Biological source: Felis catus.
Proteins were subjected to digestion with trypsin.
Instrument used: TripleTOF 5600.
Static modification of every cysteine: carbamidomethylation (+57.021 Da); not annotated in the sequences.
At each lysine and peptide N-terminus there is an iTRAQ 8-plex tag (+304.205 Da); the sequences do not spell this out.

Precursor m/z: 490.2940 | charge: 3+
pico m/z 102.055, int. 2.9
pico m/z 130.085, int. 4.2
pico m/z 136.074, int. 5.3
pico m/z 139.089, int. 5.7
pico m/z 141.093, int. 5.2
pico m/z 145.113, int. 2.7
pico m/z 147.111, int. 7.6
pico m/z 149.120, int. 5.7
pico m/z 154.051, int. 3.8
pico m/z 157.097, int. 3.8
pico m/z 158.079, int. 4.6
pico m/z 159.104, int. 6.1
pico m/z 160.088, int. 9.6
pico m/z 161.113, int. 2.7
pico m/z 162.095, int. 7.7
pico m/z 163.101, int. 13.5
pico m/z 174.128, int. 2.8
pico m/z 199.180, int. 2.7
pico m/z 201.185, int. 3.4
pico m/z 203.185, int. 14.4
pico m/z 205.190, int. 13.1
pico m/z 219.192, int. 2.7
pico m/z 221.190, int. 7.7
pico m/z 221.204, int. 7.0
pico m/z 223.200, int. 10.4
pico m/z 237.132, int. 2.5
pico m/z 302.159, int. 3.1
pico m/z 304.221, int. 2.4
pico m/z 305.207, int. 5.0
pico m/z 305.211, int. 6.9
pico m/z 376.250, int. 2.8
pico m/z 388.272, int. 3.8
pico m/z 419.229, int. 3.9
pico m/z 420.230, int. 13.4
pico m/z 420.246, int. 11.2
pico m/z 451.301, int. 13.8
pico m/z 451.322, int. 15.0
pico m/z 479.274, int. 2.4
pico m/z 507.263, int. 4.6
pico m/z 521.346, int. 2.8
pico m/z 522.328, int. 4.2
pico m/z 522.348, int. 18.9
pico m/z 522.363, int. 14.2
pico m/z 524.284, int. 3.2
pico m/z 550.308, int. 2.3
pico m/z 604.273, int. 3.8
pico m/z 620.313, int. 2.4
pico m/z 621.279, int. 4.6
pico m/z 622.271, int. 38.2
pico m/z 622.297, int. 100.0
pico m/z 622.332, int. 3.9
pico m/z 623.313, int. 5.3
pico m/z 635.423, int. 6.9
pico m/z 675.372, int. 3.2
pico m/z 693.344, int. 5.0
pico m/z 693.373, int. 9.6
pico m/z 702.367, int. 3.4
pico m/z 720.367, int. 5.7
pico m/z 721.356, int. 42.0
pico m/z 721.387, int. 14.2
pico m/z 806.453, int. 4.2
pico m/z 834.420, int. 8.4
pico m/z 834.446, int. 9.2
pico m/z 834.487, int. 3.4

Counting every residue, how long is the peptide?
Length: 8 residues.

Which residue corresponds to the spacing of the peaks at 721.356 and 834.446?
Taking the difference yields 113.090, in agreement with leucine or isoleucine (L/I), residue mass 113.084.

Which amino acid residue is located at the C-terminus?
K (lysine).

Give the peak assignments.
451.322  y1 +K
522.348  y2 +A
721.356  b4
834.446  b5 +L
693.373  a4
806.453  a5
102.055  immonium E
305.211  intact tag

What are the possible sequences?
EAESLIAK (very likely, 85%); anything else (long shot, 15%)